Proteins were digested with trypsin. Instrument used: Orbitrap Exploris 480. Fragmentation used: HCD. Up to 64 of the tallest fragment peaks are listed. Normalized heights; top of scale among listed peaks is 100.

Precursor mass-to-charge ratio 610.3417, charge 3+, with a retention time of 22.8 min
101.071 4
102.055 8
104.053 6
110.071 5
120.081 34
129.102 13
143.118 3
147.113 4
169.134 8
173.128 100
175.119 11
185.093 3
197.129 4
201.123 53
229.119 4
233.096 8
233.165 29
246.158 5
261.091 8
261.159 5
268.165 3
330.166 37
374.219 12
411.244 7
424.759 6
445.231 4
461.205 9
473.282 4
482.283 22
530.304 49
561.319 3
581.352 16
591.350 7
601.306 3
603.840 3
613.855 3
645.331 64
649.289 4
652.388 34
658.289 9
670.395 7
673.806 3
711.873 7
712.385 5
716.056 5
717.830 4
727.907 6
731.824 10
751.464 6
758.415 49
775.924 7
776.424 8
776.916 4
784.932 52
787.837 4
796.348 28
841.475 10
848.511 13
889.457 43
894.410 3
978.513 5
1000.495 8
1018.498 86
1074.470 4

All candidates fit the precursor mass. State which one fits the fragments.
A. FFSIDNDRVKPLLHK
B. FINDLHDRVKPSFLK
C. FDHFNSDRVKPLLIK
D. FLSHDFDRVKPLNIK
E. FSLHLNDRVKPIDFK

Best fit: B
Ion types: b and y; matched: 2 for A, 9 for B, 2 for C, 4 for D and 4 for E.

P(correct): 99%
Ions assigned: H immonium 110.071 | F immonium 120.081 | y1-H2O 129.102 | y1 147.113 | a2 233.165 | b2 261.159 | y14 3+ 561.319 | y5 591.350 | y10 2+ 613.855 | y11 2+ 670.395 | b12 2+ 711.873 | y12 2+ 727.907 | y13-H2O 2+ 775.924 | y13-NH3 2+ 776.424 | y13 2+ 784.932 | y14 2+ 841.475
Apparently also in the isolation window: TVEMLDGVQAR, charge 2, m/z 609.81; its peaks: y1 175.119 | b2 201.123 | y2 246.158 | b3 330.166 | b4 461.205 | y4 473.282 | y5 530.304 | y6 645.331 | y7 758.415 | y8 889.457 | y9 1018.498